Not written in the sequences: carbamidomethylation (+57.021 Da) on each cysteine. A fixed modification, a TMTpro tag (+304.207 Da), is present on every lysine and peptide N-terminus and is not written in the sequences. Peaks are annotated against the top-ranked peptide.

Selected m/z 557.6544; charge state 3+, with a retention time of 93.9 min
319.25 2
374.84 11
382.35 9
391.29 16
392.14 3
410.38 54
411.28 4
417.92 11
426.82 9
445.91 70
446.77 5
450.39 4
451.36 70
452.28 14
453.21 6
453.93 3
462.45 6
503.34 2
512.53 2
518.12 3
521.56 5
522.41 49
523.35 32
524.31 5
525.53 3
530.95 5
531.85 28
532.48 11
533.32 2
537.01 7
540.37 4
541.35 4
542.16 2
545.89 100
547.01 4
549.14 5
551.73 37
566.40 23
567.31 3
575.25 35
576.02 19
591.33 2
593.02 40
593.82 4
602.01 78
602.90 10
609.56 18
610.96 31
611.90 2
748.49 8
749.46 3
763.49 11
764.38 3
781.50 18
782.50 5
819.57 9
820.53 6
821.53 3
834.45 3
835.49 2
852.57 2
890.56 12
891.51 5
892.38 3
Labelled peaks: 451.36 y1, 522.41 y2, 609.56 y3, 781.50 y5, 391.29 y5^2, 852.57 y6, 426.82 y6^2, 462.45 y7^2, 748.49 b4, 374.84 b4^2, 819.57 b5, 410.38 b5^2, 890.56 b6, 445.91 b6^2, 503.34 b7^2, 531.85 b8^2, 610.96 b10^2, 763.49 y5-18, 382.35 y5-18^2, 417.92 y6-18^2, 602.01 b10-18^2, 575.25 b9^2 or y9^2, 551.73 prec-18^3, 452.28 y1 isotope, 749.46 b4 isotope, 764.38 y5-18 isotope, 782.50 y5 isotope, 820.53 b5 isotope, 891.51 b6 isotope
Suggested sequence: AFPQAAN[Deamidated]GSAK
P(correct): 98%
Formula: C62[13C]14H121N15[15N]4O22; Calculated mass: 1669.9285 Da; Mass error: +7.7 ppm; Share of listed intensity explained: 65%; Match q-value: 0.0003; Source protein: Acyl-protein thioesterase 2 (LYPLA2, O95372); Measured neutral mass: 1669.941 Da

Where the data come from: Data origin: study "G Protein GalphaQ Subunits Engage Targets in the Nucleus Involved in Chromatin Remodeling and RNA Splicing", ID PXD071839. Derived from Homo sapiens. Protease: trypsin. Fragmentation: CID; instrument: Orbitrap Fusion. Fragment masses are of low resolution, good to about 0.5 m/z.